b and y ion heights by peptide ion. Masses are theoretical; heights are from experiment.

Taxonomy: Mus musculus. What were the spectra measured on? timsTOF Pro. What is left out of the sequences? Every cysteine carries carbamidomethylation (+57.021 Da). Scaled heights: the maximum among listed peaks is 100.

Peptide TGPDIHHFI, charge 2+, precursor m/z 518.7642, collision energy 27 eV
371.156=63[b4]  416.229=89[y3]
484.240=35[b5]  553.288=100[y4]
621.299=36[b6]  666.372=46[y5]
758.358=61[b7]  781.399=77[y6]
878.452=66[y7]  905.426=16[b8]
935.473=62[y8]

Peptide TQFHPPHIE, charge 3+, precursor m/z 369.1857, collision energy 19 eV
296.658=30[y5++]  365.188=41[y6++]
377.182=19[b3]  398.203=35[y3]
423.206=22[b7++]  438.722=35[y7++]
479.748=31[b8++]  495.256=79[y4]
502.751=69[y8++]  514.241=19[b4]
592.309=100[y5]  611.294=20[b5]
708.346=23[b6]  729.368=25[y6]
845.405=46[b7]  876.436=14[y7]

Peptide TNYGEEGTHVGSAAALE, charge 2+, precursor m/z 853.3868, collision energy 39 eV
332.182=78[y3]  379.161=32[b3]
403.219=73[y4]  474.256=71[y5]
565.225=21[b5]  618.309=45[y7]
694.268=10[b6]  852.337=100[b8]
854.437=86[y9]  955.484=53[y10]
989.396=47[b9]  1012.506=71[y11]
1088.464=47[b10]

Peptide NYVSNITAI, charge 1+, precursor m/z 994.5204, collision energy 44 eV
377.182=50[b3]  531.314=31[y5]
618.346=60[y6]  691.341=100[b6]
717.414=58[y7]  792.389=58[b7]
863.426=67[b8]

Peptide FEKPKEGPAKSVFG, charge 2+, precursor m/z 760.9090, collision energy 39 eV
322.176=58[y3]  405.213=43[b3]
409.208=10[y4]  537.303=19[y5]
630.361=47[b5]  705.393=82[y7]
759.404=18[b6]  762.414=100[y8]
816.425=23[b7]  891.457=9[y9]
984.515=31[b9]

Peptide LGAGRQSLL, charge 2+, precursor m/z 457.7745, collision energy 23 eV
583.331=60[b6]  670.363=88[b7]
673.399=61[y6]  744.436=90[y7]
783.447=100[b8]  801.458=67[y8]

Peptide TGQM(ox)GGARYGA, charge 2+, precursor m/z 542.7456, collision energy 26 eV
434.170=63[b4]  466.241=100[y4]
537.278=64[y5]  594.299=62[y6]
619.250=42[b7]  651.321=74[y7]
775.352=49[b8]  798.356=41[y8]
983.436=56[y10]

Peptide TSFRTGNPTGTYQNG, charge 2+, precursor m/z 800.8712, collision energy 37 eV
318.141=37[y3]  481.204=100[y4]
492.257=57[b4]  582.252=44[y5]
593.304=44[b5]  639.273=48[y6]
650.326=25[b6]  740.321=24[y7]
764.369=73[b7]  837.374=47[y8]
861.421=32[b8]  951.417=29[y9]
962.469=39[b9]  1008.438=32[y10]
1019.490=27[b10]

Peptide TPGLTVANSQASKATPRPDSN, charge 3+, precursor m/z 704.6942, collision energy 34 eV
369.213=52[b4]  470.261=18[b5]
493.257=66[y9++]  536.773=49[y10++]
569.329=49[b6]  572.291=43[y11++]
640.366=50[b7]  663.854=35[b14++]
685.326=29[y6]  736.858=100[y14++]
754.409=34[b8]  772.377=46[y15++]
786.374=38[y7]  821.911=38[y16++]
841.441=15[b9]  857.411=46[y8]
872.435=69[y17++]  928.977=63[y18++]
957.487=66[y19++]  969.500=8[b10]
985.506=29[y9]  990.511=41[b20++]
1006.014=49[y20++]  1040.537=53[b11]
1072.538=26[y10]

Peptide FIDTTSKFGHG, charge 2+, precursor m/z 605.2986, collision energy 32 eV
376.187=85[b3]  417.188=100[y4]
477.234=89[b4]  545.283=87[y5]
632.315=95[y6]  733.363=79[y7]
834.410=100[y8]  949.437=87[y9]

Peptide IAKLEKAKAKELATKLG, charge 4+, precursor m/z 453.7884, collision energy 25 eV
418.266=53[y4]  426.307=90[b4]
465.785=100[y9++]  489.303=79[y5]
541.358=70[b10++]  565.351=84[y11++]
602.387=43[y6]  605.880=82[b11++]
683.445=61[b6]  693.919=84[y13++]
697.940=33[b13++]  750.461=76[y14++]
814.509=83[y15++]

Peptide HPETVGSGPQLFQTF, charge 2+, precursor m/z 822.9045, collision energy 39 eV
395.193=19[y3]  465.209=36[b4]
542.261=100[y4]  564.278=89[b5]
655.345=19[y5]  708.331=65[b7]
765.353=43[b8]  880.456=23[y7]
990.464=44[b10]  1081.531=65[y10]
1103.548=73[b11]

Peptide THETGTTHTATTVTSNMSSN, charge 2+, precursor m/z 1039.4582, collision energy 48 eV
438.165=73[y4]  469.204=67[b4]
552.208=100[y5]  627.273=22[b6]
728.321=50[b7]  740.288=94[y7]
839.356=52[y8]  865.380=59[b8]
940.404=48[y9]  966.428=60[b9]
1041.452=60[y10]

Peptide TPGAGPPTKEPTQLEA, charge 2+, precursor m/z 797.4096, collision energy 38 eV
327.166=35[b4]  332.182=41[y3]
384.188=56[b5]  460.240=100[y4]
481.241=80[b6]  561.288=83[y5]
658.341=78[y6]  679.341=56[b8]
787.383=62[y7]  807.436=73[b9]
915.478=27[y8]  936.479=46[b10]